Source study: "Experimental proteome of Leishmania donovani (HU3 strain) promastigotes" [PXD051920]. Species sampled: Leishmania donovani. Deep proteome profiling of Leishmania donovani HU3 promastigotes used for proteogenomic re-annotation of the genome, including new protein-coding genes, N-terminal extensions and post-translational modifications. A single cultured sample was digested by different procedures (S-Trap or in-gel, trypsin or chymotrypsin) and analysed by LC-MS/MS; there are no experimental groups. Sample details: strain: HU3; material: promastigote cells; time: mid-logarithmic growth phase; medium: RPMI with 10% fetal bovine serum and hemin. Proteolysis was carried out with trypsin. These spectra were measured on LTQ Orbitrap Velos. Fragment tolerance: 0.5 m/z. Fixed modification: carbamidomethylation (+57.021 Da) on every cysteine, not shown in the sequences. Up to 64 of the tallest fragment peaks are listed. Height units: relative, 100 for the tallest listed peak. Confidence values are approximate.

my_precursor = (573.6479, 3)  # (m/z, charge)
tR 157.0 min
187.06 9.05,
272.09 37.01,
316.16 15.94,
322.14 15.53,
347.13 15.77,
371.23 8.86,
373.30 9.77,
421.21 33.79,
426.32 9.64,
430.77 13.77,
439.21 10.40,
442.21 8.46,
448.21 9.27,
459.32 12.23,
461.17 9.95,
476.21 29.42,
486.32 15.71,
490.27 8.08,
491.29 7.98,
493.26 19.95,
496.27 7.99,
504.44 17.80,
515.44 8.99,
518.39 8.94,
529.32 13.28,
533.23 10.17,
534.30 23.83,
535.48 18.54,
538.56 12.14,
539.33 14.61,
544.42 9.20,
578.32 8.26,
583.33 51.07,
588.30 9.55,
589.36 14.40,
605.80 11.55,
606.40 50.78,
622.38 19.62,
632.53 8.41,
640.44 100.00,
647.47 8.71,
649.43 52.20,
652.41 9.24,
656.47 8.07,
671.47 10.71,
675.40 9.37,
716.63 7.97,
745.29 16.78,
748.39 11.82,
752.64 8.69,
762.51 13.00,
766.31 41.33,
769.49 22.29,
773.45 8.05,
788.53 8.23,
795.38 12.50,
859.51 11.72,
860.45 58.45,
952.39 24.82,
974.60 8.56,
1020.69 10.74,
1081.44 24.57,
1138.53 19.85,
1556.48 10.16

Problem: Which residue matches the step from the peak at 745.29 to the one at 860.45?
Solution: A difference of 115.16 is observed; it matches aspartate (D), residue mass 115.03.

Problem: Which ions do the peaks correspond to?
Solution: 860.45 = b9; 649.43 = y5; 606.40 = y11-H2O 2+; 421.21 = y3; 534.30 = y4; 745.29 = b8; 322.14 = y2 or b3; 430.77 = b9 2+; 762.51 = y6; 859.51 = y7; 373.30 = b8 2+; 974.60 = y8; 490.27 = b5

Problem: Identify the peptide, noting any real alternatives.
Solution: ALHPAPSADPLDLVFR
Confidence: firm
Close rivals: -

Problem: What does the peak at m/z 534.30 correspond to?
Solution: The annotation at m/z 534.30 is y4, which stands for the last 4 residues (LVFR), charge 1+.

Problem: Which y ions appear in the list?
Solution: y3, y4, y5, y6, y7 and y8.

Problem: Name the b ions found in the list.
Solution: b5, b8 and b9.

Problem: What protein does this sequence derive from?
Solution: Brix domain family protein (CGC21_29050, A0A504XNA3), residues 1578 to 1593; the same sequence is also encoded elsewhere (other genes: 3).